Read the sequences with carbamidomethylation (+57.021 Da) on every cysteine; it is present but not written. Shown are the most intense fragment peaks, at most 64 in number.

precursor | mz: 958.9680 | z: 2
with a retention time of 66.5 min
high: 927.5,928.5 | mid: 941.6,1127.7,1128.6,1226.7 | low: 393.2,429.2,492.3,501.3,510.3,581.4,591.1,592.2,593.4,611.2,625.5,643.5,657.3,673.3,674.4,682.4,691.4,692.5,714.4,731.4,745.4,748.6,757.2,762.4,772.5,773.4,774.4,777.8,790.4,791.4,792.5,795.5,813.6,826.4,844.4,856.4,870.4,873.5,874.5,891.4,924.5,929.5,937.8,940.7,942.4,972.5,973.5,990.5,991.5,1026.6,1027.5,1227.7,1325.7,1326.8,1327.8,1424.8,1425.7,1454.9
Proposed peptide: AQNDYVVTVPVDDPATGR - 0.90
Mods: none; Formula: C82H129N23O30; Precursor error: -3.2 ppm; Explained intensity: 68%; Bond coverage: 8 of 17; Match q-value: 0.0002; Species: Myxococcus xanthus; Neutral mass: 1915.921 Da; Order not fixed by the main ion series: A1-D4, P10-V11, P14-R18
Explained peaks:
429.2: b4
501.3: y5
592.2: b5
673.3: b6-H2O
674.4: b6-NH3
691.4: b6
714.4: y7-NH3
731.4: y7
762.4: a7
772.5: b7-H2O
773.4: b7-NH3
790.4: b7
791.4: b7 M+1
873.5: b8-H2O
874.5: b8-NH3
891.4: b8
927.5: y9
928.5: y9 M+1
972.5: b9-H2O
990.5: b9
991.5: b9 M+1
1026.6: y10
1027.5: y10 M+1
1127.7: y11
1128.6: y11 M+1
1226.7: y12
1227.7: y12 M+1
1325.7: y13
1326.8: y13 M+1

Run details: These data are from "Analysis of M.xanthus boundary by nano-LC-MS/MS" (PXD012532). The sample analysed here came from Myxococcus xanthus DK 1622. The sample: strain: DK1622; material: colony cells from interaction zone; medium: CTT agar (1.5%); pairing: wild type with wild type (non-boundary); genotype: wild type. The proteins had been digested by trypsin. Mass spectrometer LTQ Orbitrap Velos, fragmentation CID. Low-resolution MS/MS; allow 0.5 m/z on fragment masses.